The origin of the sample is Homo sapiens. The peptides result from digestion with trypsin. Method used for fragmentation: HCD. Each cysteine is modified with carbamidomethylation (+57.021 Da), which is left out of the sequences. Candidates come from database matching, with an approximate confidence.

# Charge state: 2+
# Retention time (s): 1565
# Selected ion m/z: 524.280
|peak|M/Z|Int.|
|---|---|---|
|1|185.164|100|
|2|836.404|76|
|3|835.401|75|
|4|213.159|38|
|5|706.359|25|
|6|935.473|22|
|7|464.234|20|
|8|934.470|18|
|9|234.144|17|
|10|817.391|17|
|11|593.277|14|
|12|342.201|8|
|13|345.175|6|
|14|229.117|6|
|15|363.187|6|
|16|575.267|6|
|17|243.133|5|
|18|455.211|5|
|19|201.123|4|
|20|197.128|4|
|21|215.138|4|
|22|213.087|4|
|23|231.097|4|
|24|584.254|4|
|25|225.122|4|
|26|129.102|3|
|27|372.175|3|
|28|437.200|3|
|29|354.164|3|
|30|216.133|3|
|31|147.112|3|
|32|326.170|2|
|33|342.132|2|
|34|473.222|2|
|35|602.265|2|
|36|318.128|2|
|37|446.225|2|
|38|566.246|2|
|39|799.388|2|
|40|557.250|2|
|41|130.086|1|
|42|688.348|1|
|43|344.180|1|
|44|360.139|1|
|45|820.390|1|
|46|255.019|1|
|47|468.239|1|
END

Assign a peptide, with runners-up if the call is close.
IVQ(deam)LETESK - almost certain

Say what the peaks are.
129.102	y1-H2O
130.086	y1-NH3
147.112	y1
185.164	a2
201.123	int VQ(deam)-CO
213.087	int ET-H2O
213.159	b2
215.138	int Q(deam)L-CO
216.133	y2-H2O
229.117	int VQ(deam)
231.097	int ET
234.144	y2
243.133	int Q(deam)L
318.128	int TES
326.170	int LET-H2O
342.201	b3
344.180	int LET
345.175	y3-H2O
354.164	int Q(deam)LE-H2O
360.139	int ETE
363.187	y3
372.175	int Q(deam)LE
446.225	y4-H2O
464.234	y4
473.222	int Q(deam)LET
575.267	y5-H2O
593.277	y5
688.348	y6-H2O
706.359	y6
817.391	y7-H2O
835.401	y7
836.404	y7 M+1
934.470	y8